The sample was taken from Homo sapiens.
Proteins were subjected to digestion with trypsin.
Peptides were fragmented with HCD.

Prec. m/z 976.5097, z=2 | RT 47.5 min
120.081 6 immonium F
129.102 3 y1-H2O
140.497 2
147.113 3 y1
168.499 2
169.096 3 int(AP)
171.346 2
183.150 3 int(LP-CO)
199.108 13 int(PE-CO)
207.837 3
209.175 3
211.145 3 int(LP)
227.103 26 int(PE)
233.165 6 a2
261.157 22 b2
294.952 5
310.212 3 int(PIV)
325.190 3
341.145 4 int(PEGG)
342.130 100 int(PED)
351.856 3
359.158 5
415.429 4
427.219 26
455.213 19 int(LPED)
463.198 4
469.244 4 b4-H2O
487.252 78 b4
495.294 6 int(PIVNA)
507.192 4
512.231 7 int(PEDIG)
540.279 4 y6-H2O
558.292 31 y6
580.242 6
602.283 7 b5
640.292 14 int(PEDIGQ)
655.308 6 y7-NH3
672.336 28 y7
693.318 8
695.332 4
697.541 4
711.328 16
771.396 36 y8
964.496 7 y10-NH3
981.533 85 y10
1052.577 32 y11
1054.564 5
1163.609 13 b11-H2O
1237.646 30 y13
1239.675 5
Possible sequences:
* FLPEDIGQAPIVNAPEGGK | secure
Modifications: none | Chemical formula: C88H138N22O28 | Theoretical neutral mass: 1951.0051 Da | Precursor error: -0.1 ppm | Bonds covered: 10 of 18 | Taxon: Homo sapiens | Observed mass: 1951.005 Da